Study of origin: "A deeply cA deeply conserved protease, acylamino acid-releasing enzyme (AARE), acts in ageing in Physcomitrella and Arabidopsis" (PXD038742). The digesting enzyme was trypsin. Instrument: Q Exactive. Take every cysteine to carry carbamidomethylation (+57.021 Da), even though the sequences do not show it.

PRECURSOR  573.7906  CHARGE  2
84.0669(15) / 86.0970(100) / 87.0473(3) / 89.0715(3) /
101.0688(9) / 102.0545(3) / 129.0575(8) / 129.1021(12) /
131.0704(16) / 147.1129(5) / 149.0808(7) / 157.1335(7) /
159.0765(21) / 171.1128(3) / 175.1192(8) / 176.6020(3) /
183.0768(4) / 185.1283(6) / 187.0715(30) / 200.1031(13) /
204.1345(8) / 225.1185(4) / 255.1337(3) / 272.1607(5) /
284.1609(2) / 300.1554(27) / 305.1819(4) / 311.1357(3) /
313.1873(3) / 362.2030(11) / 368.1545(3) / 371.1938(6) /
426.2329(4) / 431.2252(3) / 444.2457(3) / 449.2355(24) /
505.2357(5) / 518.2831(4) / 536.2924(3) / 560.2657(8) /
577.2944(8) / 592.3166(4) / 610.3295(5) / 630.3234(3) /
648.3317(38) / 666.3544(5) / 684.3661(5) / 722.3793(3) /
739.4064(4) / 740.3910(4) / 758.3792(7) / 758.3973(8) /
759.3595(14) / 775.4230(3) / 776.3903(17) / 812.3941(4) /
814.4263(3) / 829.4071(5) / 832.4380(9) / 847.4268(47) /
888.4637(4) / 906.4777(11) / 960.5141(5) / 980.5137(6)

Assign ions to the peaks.
147.1129: y1 +K, 204.1345: y2 +G, 305.1819: y3 +T, 362.2030: y4 +G, 449.2355: y5 +S, 577.2944: y6 +Q, 648.3317: y7 +A, 776.3903: y8 +Q, 847.4268: y9 +A, 960.5141: y10 +I, 187.0715: b2 +DA, 300.1554: b3 +I, 371.1938: b4 +A, 129.1021: y1-H2O, 431.2252: y5-H2O, 560.2657: y6-NH3, 630.3234: y7-H2O, 758.3792: y8-H2O, 759.3595: y8-NH3, 159.0765: a2, 272.1607: a3, 157.1335: internal-AI-CO, 185.1283: internal-AI, 200.1031: internal-AQ, 313.1873: internal-IAQ, 86.0970: Imm-L/I

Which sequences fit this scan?
DAIAQAQSGTGK (0.99)

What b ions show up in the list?
b2, b3 and b4.

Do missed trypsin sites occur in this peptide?
No missed sites.

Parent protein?
RNA helicase (LOC112275368, A0A7I4CLT6, Physcomitrium patens), residues 124 to 135 (other genes whose proteins hold it: 1).

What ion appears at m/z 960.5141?
Peak at m/z 960.5141, assigned y10: the last 10 residues (IAQAQSGTGK), charge 1+.